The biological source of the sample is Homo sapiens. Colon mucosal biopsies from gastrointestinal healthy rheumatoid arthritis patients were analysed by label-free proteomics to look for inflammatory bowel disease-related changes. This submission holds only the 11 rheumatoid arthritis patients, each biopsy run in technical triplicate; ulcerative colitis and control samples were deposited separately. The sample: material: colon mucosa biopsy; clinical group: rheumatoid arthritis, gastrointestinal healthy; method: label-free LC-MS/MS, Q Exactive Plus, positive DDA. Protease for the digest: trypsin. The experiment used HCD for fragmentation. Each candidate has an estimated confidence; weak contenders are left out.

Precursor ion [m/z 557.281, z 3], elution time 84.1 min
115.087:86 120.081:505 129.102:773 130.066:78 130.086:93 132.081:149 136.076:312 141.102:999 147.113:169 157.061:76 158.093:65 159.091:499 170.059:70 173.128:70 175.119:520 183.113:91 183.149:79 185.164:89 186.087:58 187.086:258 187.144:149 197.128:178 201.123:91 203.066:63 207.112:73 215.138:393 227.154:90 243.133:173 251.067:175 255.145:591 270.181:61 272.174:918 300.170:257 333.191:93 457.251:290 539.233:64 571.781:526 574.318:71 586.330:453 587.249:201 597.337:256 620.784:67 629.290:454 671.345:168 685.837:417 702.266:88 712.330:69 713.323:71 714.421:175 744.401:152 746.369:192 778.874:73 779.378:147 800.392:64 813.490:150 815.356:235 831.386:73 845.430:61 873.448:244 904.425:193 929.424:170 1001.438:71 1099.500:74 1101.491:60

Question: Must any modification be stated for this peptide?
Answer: Yes - deamidation on N4.

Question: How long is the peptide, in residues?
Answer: Length: 14 residues.

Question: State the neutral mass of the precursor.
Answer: Evaluating 3 × (m/z − 1.00728) gives 1668.821 Da.

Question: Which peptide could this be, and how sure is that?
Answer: IWLN[+0.9840]GREEDVGQPR (confidence 99%)

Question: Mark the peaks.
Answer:
272.174 y2
255.145 y2-NH3
571.781 y10²⁺
175.119 y1
159.091 Imm-W
629.290 y11²⁺
685.837 y12²⁺
457.251 y4
300.170 b2
929.424 y8
671.345 y6
778.874 y13²⁺
620.784 y11-NH3²⁺
158.093 y1-NH3
800.392 y7

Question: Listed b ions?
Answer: b2.

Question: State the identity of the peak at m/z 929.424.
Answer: The signal at m/z 929.424 is annotated y8: the last 8 residues (EEDVGQPR), charge 1+.